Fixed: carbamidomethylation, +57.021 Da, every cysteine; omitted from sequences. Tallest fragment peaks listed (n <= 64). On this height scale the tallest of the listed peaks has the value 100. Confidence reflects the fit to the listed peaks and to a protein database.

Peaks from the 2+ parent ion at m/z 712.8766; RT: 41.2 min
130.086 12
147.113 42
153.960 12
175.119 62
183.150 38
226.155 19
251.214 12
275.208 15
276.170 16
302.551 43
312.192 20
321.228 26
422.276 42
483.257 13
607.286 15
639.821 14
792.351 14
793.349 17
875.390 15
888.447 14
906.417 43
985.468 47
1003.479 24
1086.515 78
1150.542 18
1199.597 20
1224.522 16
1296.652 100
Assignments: 147.113 [y1], 275.208 [y2], 422.276 [y3], 985.468 [y8], 1086.515 [y9], 1199.597 [y10], 1296.652 [y11], 226.155 [b2], 888.447 [b8], 1003.479 [b9], 1150.542 [b10], 639.821 [b11++], 130.086 [y1-NH3], 321.228 [b3-H2O], 276.170 [internal-FK], 312.192 [internal-PLT]
Peptide candidates:
1) KPLTSTMEDFKK	firm, 99%
Mods: none
Calculated mass: 1423.7381 Da
Matched intensity: 63%
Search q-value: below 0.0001
Measured neutral mass: 1423.739 Da
Order taken from the database: S5-E8

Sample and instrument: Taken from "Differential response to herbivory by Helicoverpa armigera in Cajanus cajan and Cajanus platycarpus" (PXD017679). Derived from Cajanus cajan. Sample details: material: leaf. The proteins had been digested by trypsin. Source instrument: Q Exactive HF.